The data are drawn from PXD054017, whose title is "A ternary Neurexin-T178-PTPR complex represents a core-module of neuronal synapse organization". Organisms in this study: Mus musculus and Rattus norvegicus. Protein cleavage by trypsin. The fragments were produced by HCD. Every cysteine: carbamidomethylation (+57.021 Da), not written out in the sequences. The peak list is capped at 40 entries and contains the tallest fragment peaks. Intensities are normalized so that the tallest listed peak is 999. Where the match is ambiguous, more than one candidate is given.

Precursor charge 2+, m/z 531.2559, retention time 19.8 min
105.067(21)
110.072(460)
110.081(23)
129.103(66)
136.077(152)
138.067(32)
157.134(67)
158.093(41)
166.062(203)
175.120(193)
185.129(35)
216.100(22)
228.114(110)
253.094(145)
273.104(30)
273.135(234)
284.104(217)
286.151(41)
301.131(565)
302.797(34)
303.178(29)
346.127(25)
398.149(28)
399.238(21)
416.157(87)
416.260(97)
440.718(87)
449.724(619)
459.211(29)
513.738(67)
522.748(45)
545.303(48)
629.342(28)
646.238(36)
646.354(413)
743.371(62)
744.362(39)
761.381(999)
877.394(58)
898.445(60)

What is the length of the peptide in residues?
A total of 8 residues.

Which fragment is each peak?
mz,ion
175.120,y1 +R
303.178,y2 +Q
416.260,y3 +L
545.303,y4 +E
646.354,y5 +T
761.381,y6 +D
898.445,y7 +H
449.724,y7^2
301.131,b2 +YH
416.157,b3 +D
158.093,y1-NH3
286.151,y2-NH3
399.238,y3-NH3
743.371,y6-H2O
744.362,y6-NH3
440.718,y7-H2O^2
398.149,b3-H2O
273.135,a2
522.748,prec-NH3^2
253.094,int HD
346.127,int DTE
459.211,int DTEL
110.072,immonium H
136.077,immonium Y

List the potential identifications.
YHDTELQR - 0.99

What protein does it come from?
GRAM domain containing 1B (Gramd1b, A0ABK0LIC7, Rattus norvegicus), residues 832 to 839; it is shared, with other genes numbering 1.

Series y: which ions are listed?
y1, y2, y3, y4, y5, y6 and y7.

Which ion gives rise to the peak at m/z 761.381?
The peak at m/z 761.381 comes from y6, that is, the last 6 residues (DTELQR), charge 1+.

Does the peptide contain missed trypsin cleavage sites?
None present.